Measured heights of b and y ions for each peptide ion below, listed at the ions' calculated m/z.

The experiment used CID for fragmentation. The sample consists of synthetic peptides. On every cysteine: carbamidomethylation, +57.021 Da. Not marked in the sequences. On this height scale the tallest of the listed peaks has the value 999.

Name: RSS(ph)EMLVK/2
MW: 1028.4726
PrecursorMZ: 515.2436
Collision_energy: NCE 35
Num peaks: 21
147.113 90 y1
244.140 290 b2
245.657 40 y4 2+
246.181 310 y2
270.594 40 b4 2+
310.178 40 y5 2+
336.115 20 b5 2+
359.265 260 y3
392.657 60 b6 2+
393.677 70 y6 2+
411.139 60 b3
437.193 170 y7 2+
442.191 509 b7 2+
490.306 440 y4
540.181 80 b4
619.348 430 y5
671.222 320 b5
784.306 689 b6
786.347 400 y6
873.379 150 y7
883.374 999 b7

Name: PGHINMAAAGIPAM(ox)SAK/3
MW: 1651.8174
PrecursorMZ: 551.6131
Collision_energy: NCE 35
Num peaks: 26
310.657 220 y6 2+
361.176 10 b7 2+
367.199 20 y7 2+
395.710 20 y8 2+
396.695 60 b8 2+
405.224 20 b4
431.229 20 y9 2+
432.213 180 b9 2+
460.724 280 b10 2+
466.747 30 y10 2+
502.266 10 y11 2+
517.266 999 b11 2+
519.267 30 b5
523.254 60 y5
620.307 869 y6
718.345 20 b15 2+
721.345 30 b7
733.391 50 y7
753.863 20 b16 2+
790.413 110 y8
792.382 30 b8
861.450 10 y9
863.419 20 b9
920.441 180 b10
932.487 10 y10
1033.525 90 b11

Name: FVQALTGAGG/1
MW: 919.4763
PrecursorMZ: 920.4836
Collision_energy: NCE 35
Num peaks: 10
375.203 10 b3
446.240 30 b4
475.251 20 y6
546.288 20 y7
559.324 100 b5
660.372 230 b6
674.347 50 y8
717.393 130 b7
788.430 999 b8
845.452 470 b9

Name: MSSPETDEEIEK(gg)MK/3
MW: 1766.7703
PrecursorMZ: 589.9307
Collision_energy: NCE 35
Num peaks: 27
219.080 60 b2
260.649 20 y3 2+
278.153 40 y2
306.112 30 b3
325.171 10 y4 2+
381.713 60 y5 2+
446.234 20 y6 2+
510.755 90 y7 2+
520.291 120 y3
532.207 90 b5
568.269 80 y8 2+
618.792 40 y9 2+
633.255 20 b6
649.334 260 y4
683.314 50 y10 2+
731.840 430 y11 2+
745.819 50 b12 2+
748.282 50 b7
762.418 130 y5
775.356 999 y12 2+
811.340 30 b13 2+
818.872 679 y13 2+
877.324 30 b8
891.460 30 y6
1006.367 90 b9
1020.503 10 y7
1119.451 10 b10

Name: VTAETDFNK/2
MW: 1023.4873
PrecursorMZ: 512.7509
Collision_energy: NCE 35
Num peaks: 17
201.123 220 b2
261.156 40 y2
262.129 20 y4 2+
272.160 20 b3
401.203 100 b4
408.224 110 y3
412.693 90 y7 2+
463.217 120 y8 2+
502.251 50 b5
523.251 90 y4
617.278 60 b6
624.299 220 y5
753.341 220 y6
764.346 30 b7
824.378 999 y7
878.389 30 b8
925.426 110 y8

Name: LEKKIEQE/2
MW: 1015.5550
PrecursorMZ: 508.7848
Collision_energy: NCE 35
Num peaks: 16
148.060 11 y1
243.134 285 b2
276.119 99 y2
323.674 11 y5 2+
371.229 44 b3
387.721 461 y6 2+
435.258 274 b7 2+
452.243 329 y7 2+
499.324 999 b4
518.246 22 y4
612.408 110 b5
646.341 220 y5
741.451 165 b6
774.436 856 y6
869.509 110 b7
903.478 44 y7

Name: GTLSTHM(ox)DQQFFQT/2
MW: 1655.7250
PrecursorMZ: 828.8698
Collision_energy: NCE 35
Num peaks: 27
248.124 50 y2
359.193 20 b4
372.671 10 b7 2+
395.193 80 y3
460.240 20 b5
494.214 10 b9 2+
542.261 100 y4
558.243 50 b10 2+
597.299 40 b6
599.253 80 y9 2+
631.777 160 b11 2+
670.320 90 y5
693.293 60 y11 2+
705.311 400 b12 2+
744.334 70 b7
749.835 70 y12 2+
769.341 999 b13 2+
798.378 50 y6
800.359 589 y13 2+
859.361 70 b8
987.420 160 b9
1060.440 30 y8
1115.479 300 b10
1197.499 20 y9
1262.547 440 b11
1298.547 40 y10
1409.615 420 b12

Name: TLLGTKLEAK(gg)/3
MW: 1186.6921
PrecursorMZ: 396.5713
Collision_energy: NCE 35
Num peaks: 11
215.139 230 b2
261.156 40 y1
328.223 40 b3
332.193 30 y2
351.711 10 y5 2+
385.245 20 b4
428.761 10 b8 2+
430.745 220 y7 2+
464.279 20 b9 2+
487.287 999 y8 2+
543.830 50 y9 2+

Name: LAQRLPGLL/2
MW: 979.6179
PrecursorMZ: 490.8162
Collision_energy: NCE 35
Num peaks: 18
185.128 50 b2
245.186 90 y2
302.207 10 y3
313.187 10 b3
340.216 20 b6 2+
368.727 270 b7 2+
399.260 569 y4
425.269 999 b8 2+
434.274 130 y8 2+
469.288 380 b4
512.344 40 y5
582.372 440 b5
668.445 80 y6
679.425 50 b6
736.446 80 b7
796.504 150 y7
849.531 150 b8
867.541 30 y8

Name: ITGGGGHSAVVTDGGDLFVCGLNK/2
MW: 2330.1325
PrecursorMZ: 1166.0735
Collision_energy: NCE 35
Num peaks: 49
374.240 20 y3
431.261 130 y4
443.225 10 b6
519.272 10 b12 2+
580.284 160 b7
591.292 350 y5
605.297 30 b14 2+
647.808 30 y12 2+
667.316 130 b8
690.360 300 y6
691.321 120 b16 2+
698.332 10 y13 2+
738.353 230 b9
747.863 20 b17 2+
797.401 20 y15 2+
821.397 40 b18 2+
837.421 859 b10
870.931 20 b19 2+
876.435 20 y17 2+
936.490 689 b11
944.965 80 y18 2+
950.513 599 y8
973.475 40 y19 2+
979.457 40 b21 2+
1001.986 50 y20 2+
1030.497 130 y21 2+
1035.999 50 b22 2+
1037.537 140 b12
1059.008 400 y22 2+
1065.540 80 y9
1093.021 110 b23 2+
1109.531 170 y23 2+
1122.561 160 y10
1152.564 869 b13
1179.583 919 y11
1209.586 50 b14
1266.607 80 b15
1294.610 260 y12
1381.634 440 b16
1395.657 819 y13
1494.726 999 y14
1593.794 320 y15
1641.787 260 b18
1664.831 220 y16
1740.855 300 b19
1751.863 240 y17
1888.922 10 y18
1900.886 70 b20
1957.907 20 b21

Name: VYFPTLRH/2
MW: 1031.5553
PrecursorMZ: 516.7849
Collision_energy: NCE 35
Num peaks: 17
156.077 330 y1
263.139 420 b2
263.658 70 y4 2+
312.178 130 y2
385.719 939 y6 2+
410.207 180 b3
425.262 40 y3
439.250 40 b7 2+
467.251 170 y7 2+
507.260 919 b4
526.310 70 y4
608.308 10 b5
623.362 999 y5
721.392 20 b6
770.431 390 y6
877.493 549 b7
933.494 10 y7

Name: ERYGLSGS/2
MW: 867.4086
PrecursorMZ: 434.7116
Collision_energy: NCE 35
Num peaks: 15
163.071 160 y2
250.103 140 y3
253.622 20 b4 2+
286.151 100 b2
310.164 20 b5 2+
363.187 999 y4
370.190 30 y7 2+
382.190 150 b7 2+
420.209 60 y5
449.214 10 b3
506.236 20 b4
583.272 150 y6
619.320 240 b5
706.352 200 b6
763.373 110 b7

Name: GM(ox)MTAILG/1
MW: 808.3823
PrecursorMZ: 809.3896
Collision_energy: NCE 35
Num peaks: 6
437.152 10 b4
474.292 10 y5
508.189 70 b5
605.333 20 y6
621.273 549 b6
734.358 999 b7